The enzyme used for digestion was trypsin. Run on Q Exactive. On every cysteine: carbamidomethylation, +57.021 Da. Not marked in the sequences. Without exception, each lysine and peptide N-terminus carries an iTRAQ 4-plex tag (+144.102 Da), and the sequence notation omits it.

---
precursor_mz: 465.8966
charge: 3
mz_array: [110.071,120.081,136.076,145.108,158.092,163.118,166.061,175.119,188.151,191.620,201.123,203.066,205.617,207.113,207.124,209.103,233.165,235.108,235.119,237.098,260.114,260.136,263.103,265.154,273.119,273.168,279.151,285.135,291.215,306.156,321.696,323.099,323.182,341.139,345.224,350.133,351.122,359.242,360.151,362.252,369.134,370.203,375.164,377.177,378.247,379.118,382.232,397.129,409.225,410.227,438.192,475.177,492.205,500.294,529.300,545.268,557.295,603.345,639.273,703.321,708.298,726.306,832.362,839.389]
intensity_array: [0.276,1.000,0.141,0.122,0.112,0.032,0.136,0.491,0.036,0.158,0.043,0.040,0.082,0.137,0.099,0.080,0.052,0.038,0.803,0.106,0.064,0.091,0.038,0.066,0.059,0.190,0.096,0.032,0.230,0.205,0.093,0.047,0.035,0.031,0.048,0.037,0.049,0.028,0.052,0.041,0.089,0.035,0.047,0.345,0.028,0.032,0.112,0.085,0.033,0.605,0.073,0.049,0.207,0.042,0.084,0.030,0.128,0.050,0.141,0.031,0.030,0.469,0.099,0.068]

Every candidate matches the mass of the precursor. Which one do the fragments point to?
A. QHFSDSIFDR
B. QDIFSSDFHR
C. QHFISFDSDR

C. Matched b and y ions: 7 for A, 2 for B and 11 for C.

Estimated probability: 0.99
Explained peaks:
110.071 → Imm-H
120.081 → Imm-F
145.108 → tag ion
158.092 → y1-NH3+
175.119 → y1+
201.123 → internal IS
203.066 → internal DS
205.617 → b2++
207.113 → internal SF-CO
235.108 → internal SF
263.103 → internal FD
273.119 → y2-NH3+
273.168 → b1+
279.151 → b3++
285.135 → internal HF
350.133 → internal SFD
360.151 → y3-NH3+
370.203 → b5-H2O++
377.177 → y3+
382.232 → a2+
410.227 → b2+
475.177 → y4-NH3+
492.205 → y4+
529.300 → a3+
557.295 → b3+
639.273 → y5+
708.298 → y6-H2O+
726.306 → y6+
839.389 → y7+